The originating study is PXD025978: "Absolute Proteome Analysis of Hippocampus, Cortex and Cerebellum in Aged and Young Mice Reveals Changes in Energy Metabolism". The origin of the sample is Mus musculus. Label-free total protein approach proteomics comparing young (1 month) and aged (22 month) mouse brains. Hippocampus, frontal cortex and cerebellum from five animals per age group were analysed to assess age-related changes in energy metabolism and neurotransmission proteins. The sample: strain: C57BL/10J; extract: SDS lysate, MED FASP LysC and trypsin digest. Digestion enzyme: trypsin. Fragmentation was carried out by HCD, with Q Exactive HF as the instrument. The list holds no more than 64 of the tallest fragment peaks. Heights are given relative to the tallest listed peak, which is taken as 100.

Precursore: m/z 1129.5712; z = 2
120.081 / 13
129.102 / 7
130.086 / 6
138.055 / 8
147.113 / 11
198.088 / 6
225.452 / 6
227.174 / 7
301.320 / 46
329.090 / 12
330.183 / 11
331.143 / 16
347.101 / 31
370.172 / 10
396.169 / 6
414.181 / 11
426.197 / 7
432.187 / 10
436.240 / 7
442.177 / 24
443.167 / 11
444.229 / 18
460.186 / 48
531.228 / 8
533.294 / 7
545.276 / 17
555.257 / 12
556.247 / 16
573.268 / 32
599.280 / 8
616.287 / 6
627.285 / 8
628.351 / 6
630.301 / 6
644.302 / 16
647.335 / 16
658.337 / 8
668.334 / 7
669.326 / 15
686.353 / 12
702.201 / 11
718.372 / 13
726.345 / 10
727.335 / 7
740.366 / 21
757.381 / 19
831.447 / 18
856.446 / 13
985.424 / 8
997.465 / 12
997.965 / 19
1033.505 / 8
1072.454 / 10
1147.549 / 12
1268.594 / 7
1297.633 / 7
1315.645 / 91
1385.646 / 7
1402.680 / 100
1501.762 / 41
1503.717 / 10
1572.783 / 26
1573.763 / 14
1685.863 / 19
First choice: ENCLILAVSPANSDLANSDALK, 0.99
PTMs: none
Monoisotopic mass: 2257.1260 Da
Backbone bonds with an ion: 14 of 21
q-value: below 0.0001
Protein match: Dynamin-1 (Dnm1, P39053)
Position in protein: 167-188
Organism: Mus musculus
Observed mass: 2257.128 Da
Fragment ions: 129.102 [y1-H2O], 130.086 [y1-NH3], 147.113 [y1], 227.174 [LI internal], 329.090 [b3-H2O], 330.183 [CLI internal], 331.143 [NCL internal], 347.101 [b3], 370.172 [SPAN internal], 442.177 [b4-H2O], 443.167 [b4-NH3], 444.229 [NCLI internal], 460.186 [b4], 533.294 [y5], 545.276 [a5], 555.257 [b5-H2O], 556.247 [b5-NH3], 573.268 [b5], 630.301 [y6-NH3], 647.335 [y6], 658.337 [y13++], 668.334 [b6-H2O], 669.326 [b6-NH3], 686.353 [b6], 718.372 [y7], 740.366 [b7-NH3], 757.381 [b7], 831.447 [y8], 856.446 [b8], 1033.505 [y10], 1147.549 [y11], 1297.633 [y13-H2O], 1315.645 [y13], 1385.646 [y14-NH3], 1402.680 [y14], 1501.762 [y15], 1572.783 [y16], 1685.863 [y17]